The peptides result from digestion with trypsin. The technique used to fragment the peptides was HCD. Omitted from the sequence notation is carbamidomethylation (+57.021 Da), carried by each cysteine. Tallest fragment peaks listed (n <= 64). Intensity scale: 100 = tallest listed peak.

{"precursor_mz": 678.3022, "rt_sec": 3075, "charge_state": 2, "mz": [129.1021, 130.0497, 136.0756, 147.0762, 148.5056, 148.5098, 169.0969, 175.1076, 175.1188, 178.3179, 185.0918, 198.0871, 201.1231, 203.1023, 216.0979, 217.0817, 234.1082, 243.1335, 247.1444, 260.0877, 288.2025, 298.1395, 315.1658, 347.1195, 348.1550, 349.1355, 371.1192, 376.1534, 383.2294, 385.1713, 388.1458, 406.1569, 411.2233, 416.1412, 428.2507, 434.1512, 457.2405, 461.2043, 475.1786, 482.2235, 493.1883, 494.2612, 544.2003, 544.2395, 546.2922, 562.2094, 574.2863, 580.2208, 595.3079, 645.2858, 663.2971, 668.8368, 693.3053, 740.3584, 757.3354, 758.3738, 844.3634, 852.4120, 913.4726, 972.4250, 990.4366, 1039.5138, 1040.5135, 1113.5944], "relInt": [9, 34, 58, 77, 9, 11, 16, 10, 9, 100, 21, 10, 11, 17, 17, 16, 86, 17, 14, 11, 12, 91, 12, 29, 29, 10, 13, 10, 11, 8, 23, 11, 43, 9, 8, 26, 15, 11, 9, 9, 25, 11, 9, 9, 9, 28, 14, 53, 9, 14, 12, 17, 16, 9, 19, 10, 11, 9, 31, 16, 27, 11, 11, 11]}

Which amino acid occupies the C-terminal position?
Q, glutamine.

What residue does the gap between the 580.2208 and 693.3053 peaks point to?
The peaks are 113.0845 apart, matching leucine or isoleucine (L/I) with residue mass 113.0841.

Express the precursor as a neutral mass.
1354.590 Da, which is the difference m/z − 1.00728 multiplied by 2.

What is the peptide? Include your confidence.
{"TTYPAEISSGDSQ": "99%"}

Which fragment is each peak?
130.0497 y1-NH3, 136.0756 Imm-Y, 147.0762 y1, 169.0969 int(PA), 175.1076 a2, 185.0918 b2-H2O, 201.1231 int(IS), 203.1023 b2, 216.0979 y2-H2O, 217.0817 y2-NH3, 234.1082 y2, 243.1335 int(EI), 260.0877 int(SGD), 298.1395 int(PAE), 347.1195 int(SSGD), 348.1550 b3-H2O, 349.1355 y3, 388.1458 y4-H2O, 406.1569 y4, 411.2233 int(PAEI), 461.2043 int(YPAE), 475.1786 y5-H2O, 493.1883 y5, 562.2094 y6-H2O, 580.2208 y6, 645.2858 b6-H2O, 663.2971 b6, 693.3053 y7, 758.3738 b7-H2O, 972.4250 y10-H2O, 990.4366 y10